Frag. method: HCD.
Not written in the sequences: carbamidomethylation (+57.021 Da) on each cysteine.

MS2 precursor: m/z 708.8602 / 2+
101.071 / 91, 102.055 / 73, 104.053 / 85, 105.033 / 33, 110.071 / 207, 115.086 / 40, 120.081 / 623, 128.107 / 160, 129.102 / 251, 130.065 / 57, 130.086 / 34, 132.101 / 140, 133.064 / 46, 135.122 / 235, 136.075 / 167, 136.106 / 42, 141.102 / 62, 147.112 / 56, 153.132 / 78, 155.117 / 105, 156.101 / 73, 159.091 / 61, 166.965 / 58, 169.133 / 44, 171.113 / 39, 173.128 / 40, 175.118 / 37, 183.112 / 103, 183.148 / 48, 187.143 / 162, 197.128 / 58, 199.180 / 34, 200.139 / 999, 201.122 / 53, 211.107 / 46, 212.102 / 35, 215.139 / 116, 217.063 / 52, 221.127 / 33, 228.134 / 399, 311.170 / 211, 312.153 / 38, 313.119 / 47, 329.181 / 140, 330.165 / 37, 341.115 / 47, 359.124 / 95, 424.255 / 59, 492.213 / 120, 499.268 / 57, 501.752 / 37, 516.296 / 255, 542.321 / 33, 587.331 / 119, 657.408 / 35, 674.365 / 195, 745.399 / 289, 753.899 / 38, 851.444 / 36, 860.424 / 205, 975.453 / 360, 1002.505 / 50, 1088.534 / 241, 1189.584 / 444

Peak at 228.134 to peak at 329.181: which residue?
It works out to 101.047, which fits threonine (T) (residue mass 101.048).

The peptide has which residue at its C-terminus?
M (methionine).

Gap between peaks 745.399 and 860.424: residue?
Gap of 115.025 observed, consistent with residue mass 115.027 for aspartate (D).

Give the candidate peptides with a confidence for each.
NITLDDASAPRLM
Confidence in the match: confident

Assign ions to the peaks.
200.139	a2
1189.584	y11
228.134	b2
975.453	y9
745.399	y7
516.296	y4
1088.534	y10
311.170	b3-H2O
860.424	y8
674.365	y6
187.143	int. IT-CO
329.181	b3
587.331	y5
215.139	int. IT
104.053	imm. M
424.255	b4-H2O
197.128	int. IT-H2O
499.268	y4-NH3
211.107	b2-NH3
312.153	b3-NH3
330.165	int. TLD